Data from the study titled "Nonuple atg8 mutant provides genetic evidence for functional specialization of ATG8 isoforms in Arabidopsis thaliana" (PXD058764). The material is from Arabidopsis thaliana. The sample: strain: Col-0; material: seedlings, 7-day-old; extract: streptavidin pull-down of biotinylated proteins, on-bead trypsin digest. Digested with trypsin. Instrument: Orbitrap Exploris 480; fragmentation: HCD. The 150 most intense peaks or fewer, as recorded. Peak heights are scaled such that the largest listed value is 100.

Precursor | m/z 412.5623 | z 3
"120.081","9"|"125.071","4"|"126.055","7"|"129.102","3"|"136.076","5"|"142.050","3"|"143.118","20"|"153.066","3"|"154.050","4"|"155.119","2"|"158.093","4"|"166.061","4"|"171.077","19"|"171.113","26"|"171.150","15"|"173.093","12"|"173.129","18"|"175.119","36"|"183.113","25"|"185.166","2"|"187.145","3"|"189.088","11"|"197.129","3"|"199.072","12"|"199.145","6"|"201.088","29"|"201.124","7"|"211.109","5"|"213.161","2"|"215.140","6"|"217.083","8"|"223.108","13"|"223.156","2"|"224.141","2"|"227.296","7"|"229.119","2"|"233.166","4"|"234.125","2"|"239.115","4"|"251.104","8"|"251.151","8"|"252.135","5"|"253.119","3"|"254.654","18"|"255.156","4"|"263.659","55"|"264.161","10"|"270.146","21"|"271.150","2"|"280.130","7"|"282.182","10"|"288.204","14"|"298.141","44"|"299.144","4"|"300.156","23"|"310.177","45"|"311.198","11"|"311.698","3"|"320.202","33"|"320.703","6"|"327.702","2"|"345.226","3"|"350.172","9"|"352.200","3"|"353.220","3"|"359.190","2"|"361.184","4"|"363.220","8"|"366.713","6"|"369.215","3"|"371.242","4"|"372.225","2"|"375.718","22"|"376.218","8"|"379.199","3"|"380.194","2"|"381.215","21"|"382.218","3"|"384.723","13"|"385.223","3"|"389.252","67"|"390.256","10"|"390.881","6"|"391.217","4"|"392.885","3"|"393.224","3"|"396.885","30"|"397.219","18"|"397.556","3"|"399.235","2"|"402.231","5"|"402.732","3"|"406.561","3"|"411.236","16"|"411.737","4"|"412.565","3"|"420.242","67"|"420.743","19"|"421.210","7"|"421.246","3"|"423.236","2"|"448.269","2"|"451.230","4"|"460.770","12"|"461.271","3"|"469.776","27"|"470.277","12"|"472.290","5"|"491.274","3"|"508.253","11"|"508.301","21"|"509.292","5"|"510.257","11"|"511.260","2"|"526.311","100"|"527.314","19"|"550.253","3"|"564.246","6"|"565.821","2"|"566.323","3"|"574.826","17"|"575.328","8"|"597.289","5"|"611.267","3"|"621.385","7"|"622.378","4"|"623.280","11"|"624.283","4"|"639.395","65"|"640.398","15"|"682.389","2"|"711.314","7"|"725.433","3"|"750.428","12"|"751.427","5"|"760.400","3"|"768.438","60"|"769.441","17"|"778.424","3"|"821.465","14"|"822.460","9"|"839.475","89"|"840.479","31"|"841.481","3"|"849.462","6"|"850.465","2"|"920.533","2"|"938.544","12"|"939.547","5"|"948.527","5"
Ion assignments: 143.118 internal VA-CO; 158.093 y1-NH3; 171.077 a2; 171.113 internal VA; 171.150 internal VV-CO; 173.093 internal AE-CO; 175.119 y1; 183.113 internal E[-18.0106]V-CO; 187.145 internal TL-CO; 197.129 internal TL-H2O; 199.072 b2; 199.145 internal VV; 201.088 internal AE; 211.109 internal E[-18.0106]V; 215.140 internal TL; 223.156 internal IH-CO; 239.115 internal HT; 251.151 internal IH; 254.654 y4-H2O²⁺; 255.156 y4-H2O²⁺ isotope; 263.659 y4²⁺; 264.161 y4²⁺ isotope; 270.146 a3; 271.150 a3 isotope; 280.130 b3-H2O; 288.204 y2; 298.141 b3; 299.144 b3 isotope; 300.156 internal VAE; 310.177 internal E[-18.0106]VV; 311.198 y5-H2O²⁺; 311.698 y5-H2O²⁺ isotope; 320.202 y5²⁺; 320.703 y5²⁺ isotope; 352.200 internal IHT; 371.242 y3-H2O; 372.225 y3-NH3; 375.718 y6-H2O²⁺; 376.218 y6-H2O²⁺ isotope; 379.199 b4-H2O; 380.194 internal EIH; 381.215 internal E[-18.0106]VVA; 382.218 internal E[-18.0106]VVA isotope; 384.723 y6²⁺; 385.223 y6²⁺ isotope; 389.252 y3; 390.256 y3 isotope; 406.561 precursor-H2O³⁺; 412.565 precursor³⁺; 420.242 y7²⁺; 420.743 y7²⁺ isotope; 421.246 y7²⁺ 2nd isotope; 451.230 internal AEIH; 460.770 y8-H2O²⁺; 461.271 y8-H2O²⁺ isotope; 469.776 y8²⁺; 470.277 y8²⁺ isotope; 508.301 y4-H2O; 526.311 y4; 527.314 y4 isotope; 565.821 y10-H2O²⁺; 566.323 y10-H2O²⁺ isotope; 574.826 y10²⁺; 575.328 y10²⁺ isotope; 597.289 b6; 621.385 y5-H2O; 639.395 y5; 640.398 y5 isotope; 750.428 y6-H2O; 751.427 y6-H2O isotope; 768.438 y6; 769.441 y6 isotope; 821.465 y7-H2O; 839.475 y7; 840.479 y7 isotope; 841.481 y7 2nd isotope; 920.533 y8-H2O; 938.544 y8; 939.547 y8 isotope
Rank 1: SE[-18.0106]VVAEIHTLR
Assignment confidence: medium
Alternatives: S[-18.0106]EVVAEIHTLR (very low)
Precursor neutral mass: 1234.665 Da